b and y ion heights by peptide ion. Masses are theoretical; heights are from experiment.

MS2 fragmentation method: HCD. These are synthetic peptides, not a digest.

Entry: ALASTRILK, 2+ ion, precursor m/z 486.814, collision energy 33
[147.113,360] "y1+"
[185.128,320] "b2+"
[256.166,60] "b3+"
[260.197,80] "y2+"
[359.235,30] "y6++"
[394.753,120] "y7++"
[451.295,120] "y8++"
[529.382,30] "y4+"
[600.346,50] "b6+"
[630.430,130] "y5+"
[713.430,50] "b7+"
[717.462,340] "y6+"
[788.499,999] "y7+"
[826.515,70] "b8+"
[901.583,40] "y8+"

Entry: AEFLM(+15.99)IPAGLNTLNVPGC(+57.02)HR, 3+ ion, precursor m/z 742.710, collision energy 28
[175.119,60] "y1+"
[201.087,150] "b2+"
[312.178,20] "y2+"
[313.645,110] "y5++"
[348.155,240] "b3+"
[461.239,80] "b4+"
[527.267,10] "y9++"
[529.230,20] "y4+"
[608.275,170] "b5+"
[626.283,729] "y5+"
[669.341,20] "y12++"
[704.859,20] "y13++"
[721.359,140] "b6+"
[725.351,110] "y6+"
[753.386,999] "y14++"
[809.928,240] "y15++"
[839.394,260] "y7+"
[883.445,170] "y16++"
[939.987,70] "y17++"
[946.470,20] "b9+"
[952.478,60] "y8+"
[1013.522,40] "y18++"
[1053.526,40] "y9+"
[1167.569,70] "y10+"
[1505.764,50] "y14+"

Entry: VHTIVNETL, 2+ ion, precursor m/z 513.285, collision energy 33
[132.102,999] "y1+"
[233.150,480] "y2+"
[237.135,509] "b2+"
[332.692,60] "b6++"
[338.182,559] "b3+"
[362.192,70] "y3+"
[397.214,60] "b7++"
[451.266,420] "b4+"
[463.751,50] "y8++"
[550.335,500] "b5+"
[664.378,529] "b6+"
[793.420,599] "b7+"
[894.468,250] "b8+"

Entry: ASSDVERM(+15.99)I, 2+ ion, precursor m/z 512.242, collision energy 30
[132.102,70] "y1+"
[159.076,589] "b2+"
[279.137,90] "y2+"
[332.178,140] "y5++"
[361.135,200] "b4+"
[433.208,70] "y7++"
[435.238,250] "y3+"
[476.724,90] "y8++"
[564.281,919] "y4+"
[663.349,629] "y5+"
[745.348,90] "b7+"
[778.376,609] "y6+"
[865.408,999] "y7+"
[892.383,90] "b8+"
[952.440,190] "y8+"

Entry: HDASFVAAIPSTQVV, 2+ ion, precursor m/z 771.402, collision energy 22
[217.155,50] "y2+"
[345.213,20] "y3+"
[446.261,10] "y4+"
[456.732,30] "b9++"
[558.231,20] "b5+"
[630.346,849] "y6+"
[657.299,70] "b6+"
[663.328,40] "b13++"
[712.862,230] "b14++"
[728.336,60] "b7+"
[743.430,110] "y7+"
[799.373,220] "b8+"
[814.467,10] "y8+"
[885.504,30] "y9+"
[912.457,999] "b9+"
[1096.542,10] "b11+"
[1197.590,20] "b12+"
[1325.648,40] "b13+"

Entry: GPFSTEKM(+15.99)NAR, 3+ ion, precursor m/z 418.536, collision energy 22
[155.081,190] "b2+"
[175.119,20] "y1+"
[302.150,60] "b3+"
[318.168,20] "y5++"
[360.199,20] "y3+"
[382.690,20] "y6++"
[389.182,20] "b4+"
[433.213,130] "y7++"
[476.729,509] "y8++"
[507.234,30] "y4+"
[550.264,999] "y9++"
[635.329,10] "y5+"

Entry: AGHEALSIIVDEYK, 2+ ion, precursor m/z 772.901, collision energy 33
[147.113,999] "y1+"
[266.125,559] "b3+"
[310.176,320] "y2+"
[395.167,420] "b4+"
[439.219,150] "y3+"
[466.204,320] "b5+"
[553.796,60] "b11++"
[554.246,300] "y4+"
[579.289,280] "b6+"
[653.314,240] "y5+"
[666.321,200] "b7+"
[708.872,220] "y12++"
[766.398,150] "y6+"
[779.405,190] "b8+"
[892.489,100] "b9+"
[966.514,260] "y8+"
[1079.598,120] "y9+"
[1106.584,80] "b11+"
[1150.635,280] "y10+"
[1235.627,70] "b12+"
[1279.678,140] "y11+"
[1398.690,110] "b13+"

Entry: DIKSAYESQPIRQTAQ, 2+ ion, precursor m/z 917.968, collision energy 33
[147.076,180] "y1+"
[218.114,70] "y2+"
[229.118,80] "b2+"
[319.161,20] "y3+"
[357.213,140] "b3+"
[444.245,320] "b4+"
[447.220,20] "y4+"
[515.282,180] "b5+"
[603.321,280] "y5+"
[678.346,80] "b6+"
[694.862,20] "b12++"
[716.405,40] "y6+"
[758.891,20] "b13++"
[803.913,330] "y14++"
[807.388,60] "b7+"
[809.415,40] "b14++"
[813.458,999] "y7+"
[844.934,40] "b15++"
[860.455,70] "y15++"
[894.420,20] "b8+"
[941.516,160] "y8+"
[1022.479,50] "b9+"
[1028.548,529] "y9+"
[1157.591,390] "y10+"
[1320.654,350] "y11+"
[1391.691,160] "y12+"
[1478.723,150] "y13+"

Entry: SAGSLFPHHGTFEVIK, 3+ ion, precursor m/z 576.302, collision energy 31
[147.113,130] "y1+"
[159.076,480] "b2+"
[216.098,100] "b3+"
[260.197,100] "y2+"
[303.130,50] "b4+"
[359.265,40] "y3+"
[465.756,110] "y8++"
[534.285,240] "y9++"
[582.812,649] "y10++"
[656.346,260] "y11++"
[712.888,150] "y12++"
[736.424,20] "y6+"
[756.404,160] "y13++"
[784.915,999] "y14++"
[793.445,170] "y7+"
[820.433,100] "y15++"
[930.504,220] "y8+"
[1067.563,50] "y9+"
[1164.616,200] "y10+"
[1311.684,10] "y11+"

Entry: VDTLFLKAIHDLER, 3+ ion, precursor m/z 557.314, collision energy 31
[175.119,180] "y1+"
[215.103,410] "b2+"
[304.162,20] "y2+"
[316.150,310] "b3+"
[335.169,190] "y5++"
[391.711,30] "y6++"
[417.246,160] "y3+"
[427.230,70] "y7++"
[429.234,40] "b4+"
[491.277,370] "y8++"
[532.273,290] "y4+"
[547.819,360] "y9++"
[569.835,10] "b10++"
[576.303,20] "b5+"
[621.354,999] "y10++"
[627.348,30] "b11++"
[669.331,370] "y5+"
[677.896,350] "y11++"
[689.387,20] "b6+"
[728.420,649] "y12++"
[782.416,200] "y6+"
[785.933,689] "y13++"
[853.453,390] "y7+"
[888.519,50] "b8+"
[981.548,170] "y8+"
[1001.603,30] "b9+"
[1094.632,70] "y9+"
[1241.700,30] "y10+"

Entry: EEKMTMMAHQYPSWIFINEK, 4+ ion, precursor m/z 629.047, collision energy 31
[147.113,60] "y1+"
[259.092,10] "b2+"
[276.155,50] "y2+"
[325.679,80] "y5++"
[382.221,40] "y6++"
[390.198,290] "y3+"
[503.282,320] "y4+"
[518.228,30] "b4+"
[609.259,80] "b10++"
[650.351,999] "y5+"
[690.791,130] "b11++"
[739.317,40] "b12++"
[763.435,280] "y6+"
[782.833,140] "b13++"
[875.873,90] "b14++"
[949.514,40] "y7+"
[1089.453,10] "b9+"
[1217.511,30] "b10+"
[1380.574,40] "b11+"

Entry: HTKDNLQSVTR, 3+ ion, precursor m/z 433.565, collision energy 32
[175.119,190] "y1+"
[239.114,120] "b2+"
[241.622,10] "b4++"
[276.167,170] "y2+"
[298.643,30] "b5++"
[355.185,60] "b6++"
[375.235,140] "y3+"
[462.267,999] "y4+"
[482.236,60] "b4+"
[530.791,20] "y9++"
[590.326,559] "y5+"
[596.279,100] "b5+"
[703.410,50] "y6+"
[709.363,50] "b6+"
[817.453,20] "y7+"
[932.480,50] "y8+"

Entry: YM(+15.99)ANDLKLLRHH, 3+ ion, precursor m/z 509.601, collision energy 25
[156.077,150] "y1+"
[293.136,10] "y2+"
[311.106,130] "b2+"
[338.206,30] "y5++"
[382.143,20] "b3+"
[402.254,20] "y6++"
[449.237,30] "y3+"
[458.796,290] "y7++"
[483.242,10] "b8++"
[516.309,30] "y8++"
[562.321,50] "y4+"
[573.331,90] "y9++"
[608.849,999] "y10++"
[611.213,90] "b5+"
[617.834,20] "b10++"
[675.405,70] "y5+"
[682.367,330] "y11++"
[686.364,110] "b11++"
[724.297,10] "b6+"
[803.500,10] "y6+"